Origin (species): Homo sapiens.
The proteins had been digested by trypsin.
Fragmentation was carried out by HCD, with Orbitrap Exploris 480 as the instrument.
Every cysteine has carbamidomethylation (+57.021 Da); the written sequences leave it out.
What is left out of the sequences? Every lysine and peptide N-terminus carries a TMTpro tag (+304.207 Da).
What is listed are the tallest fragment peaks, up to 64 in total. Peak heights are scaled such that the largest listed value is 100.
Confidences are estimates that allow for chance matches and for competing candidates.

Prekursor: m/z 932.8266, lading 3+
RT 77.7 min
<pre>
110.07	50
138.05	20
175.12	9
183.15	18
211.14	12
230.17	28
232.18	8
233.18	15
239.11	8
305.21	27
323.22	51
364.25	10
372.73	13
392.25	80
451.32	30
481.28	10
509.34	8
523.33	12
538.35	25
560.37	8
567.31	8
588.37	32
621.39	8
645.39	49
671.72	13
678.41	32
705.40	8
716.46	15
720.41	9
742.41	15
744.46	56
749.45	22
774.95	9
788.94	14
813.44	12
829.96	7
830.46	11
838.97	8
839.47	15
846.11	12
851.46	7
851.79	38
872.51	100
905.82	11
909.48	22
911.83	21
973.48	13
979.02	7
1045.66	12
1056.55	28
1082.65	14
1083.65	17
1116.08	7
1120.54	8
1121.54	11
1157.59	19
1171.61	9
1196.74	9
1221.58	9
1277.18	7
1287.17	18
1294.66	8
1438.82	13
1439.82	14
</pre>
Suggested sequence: SPVGVQPILNEHTFCAGM[Oxidation]SK
Confidence: 0.99
Could also be: none in contention
Mods: oxidation on M18 | Formula: C110[13C]14H200N28[15N]4O36S2 | Error: -0.6 ppm | Cleavages seen: 15 of 19 | Protein match: Haptoglobin (HP, P00738) | Protein positions: 326-345 | Protein's organism: Homo sapiens | Order taken from the database: P2-V3, P7-I8, L9-E11
Assigned peaks: 110.07 = imm H | 183.15 = internal PI-CO | 211.14 = internal PI | 239.11 = internal HT | 305.21 = tag ion | 364.25 = a1 | 392.25 = b1 | 451.32 = y1 | 481.28 = internal PVGVQ | 538.35 = y2 | 560.37 = a3 | 567.31 = internal PILNE | 588.37 = b3 | 621.39 = y3-CH4SO | 645.39 = b4 | 678.41 = y4-CH4SO | 716.46 = a5 | 742.41 = y4 | 744.46 = b5 | 749.45 = y5-CH4SO | 813.44 = y5 | 829.96 = b13-H2O++ | 830.46 = b13-H2O++ isotope | 838.97 = b13++ | 839.47 = b13++ isotope | 872.51 = b6 | 909.48 = y6-CH4SO | 973.48 = y6 | 1056.55 = b17++ | 1082.65 = b8 | 1083.65 = b8 isotope | 1120.54 = y7 | 1121.54 = b18-NH3++ | 1157.59 = y8-CH4SO | 1221.58 = y8 | 1294.66 = y9-CH4SO | 1438.82 = b11 | 1439.82 = b11 isotope